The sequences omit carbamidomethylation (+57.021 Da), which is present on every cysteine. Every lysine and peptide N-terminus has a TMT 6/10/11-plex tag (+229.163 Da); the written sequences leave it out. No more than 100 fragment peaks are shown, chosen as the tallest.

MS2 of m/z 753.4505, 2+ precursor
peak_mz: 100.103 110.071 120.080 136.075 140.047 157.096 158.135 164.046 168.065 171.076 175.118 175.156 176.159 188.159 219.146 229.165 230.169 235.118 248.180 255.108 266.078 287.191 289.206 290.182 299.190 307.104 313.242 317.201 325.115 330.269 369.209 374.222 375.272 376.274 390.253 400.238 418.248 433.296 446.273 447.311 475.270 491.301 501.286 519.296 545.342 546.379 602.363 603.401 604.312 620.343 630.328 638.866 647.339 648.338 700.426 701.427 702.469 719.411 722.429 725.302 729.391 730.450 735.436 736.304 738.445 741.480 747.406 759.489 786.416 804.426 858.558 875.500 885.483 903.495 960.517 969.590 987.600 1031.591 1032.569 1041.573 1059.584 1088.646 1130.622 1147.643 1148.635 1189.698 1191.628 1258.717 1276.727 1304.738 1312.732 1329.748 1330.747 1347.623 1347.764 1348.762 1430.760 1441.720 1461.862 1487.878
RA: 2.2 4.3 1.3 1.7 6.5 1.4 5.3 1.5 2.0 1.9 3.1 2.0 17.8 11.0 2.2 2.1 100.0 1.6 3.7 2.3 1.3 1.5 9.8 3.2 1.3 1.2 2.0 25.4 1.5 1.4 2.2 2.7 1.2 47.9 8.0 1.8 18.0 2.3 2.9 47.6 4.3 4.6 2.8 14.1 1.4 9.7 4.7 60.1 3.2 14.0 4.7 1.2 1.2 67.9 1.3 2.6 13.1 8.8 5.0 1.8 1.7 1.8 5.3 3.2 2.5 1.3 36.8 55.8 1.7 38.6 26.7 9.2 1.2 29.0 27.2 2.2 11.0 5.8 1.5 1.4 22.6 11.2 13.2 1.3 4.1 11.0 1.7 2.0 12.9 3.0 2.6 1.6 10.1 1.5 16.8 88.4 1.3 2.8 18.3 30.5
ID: STTEVGVGVAK
ID confidence: 0.99
Alternative assignments: none
Formula: C60[13C]8H118N14[15N]2O21; Intensity explained: 69%; Bonds covered: 10 of 10; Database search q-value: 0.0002; Protein: ShKT domain-containing protein (NEMVEDRAFT_v1g221063, A7T1T5); Protein positions: 189-199; Protein's organism: Nematostella vectensis; Residues whose order the peaks leave open: none
Peaks accounted for: 376.274 [y1]; 447.311 [y2]; 546.379 [y3]; 603.401 [y4]; 702.469 [y5]; 759.489 [y6]; 858.558 [y7]; 987.600 [y8]; 1088.646 [y9]; 1189.698 [y10]; 317.201 [b1]; 418.248 [b2]; 519.296 [b3]; 648.338 [b4]; 747.406 [b5]; 804.426 [b6]; 903.495 [b7]; 960.517 [b8]; 1059.584 [b9]; 1130.622 [b10]; 969.590 [y8-H2O]; 400.238 [b2-H2O]; 501.286 [b3-H2O]; 630.328 [b4-H2O]; 729.391 [b5-H2O]; 786.416 [b6-H2O]; 885.483 [b7-H2O]; 1041.573 [b9-H2O]; 289.206 [a1]; 390.253 [a2]; 491.301 [a3]; 620.343 [a4]; 719.411 [a5]; 875.500 [a7]; 1031.591 [a9]; 157.096 [int VG]; 230.169 [whole tag]

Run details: The sample was prepared from Nematostella vectensis. Experimental condition: material: decellularized mesoglea (extracellular matrix). Proteins were proteolysed with trypsin. Acquired on Q Exactive.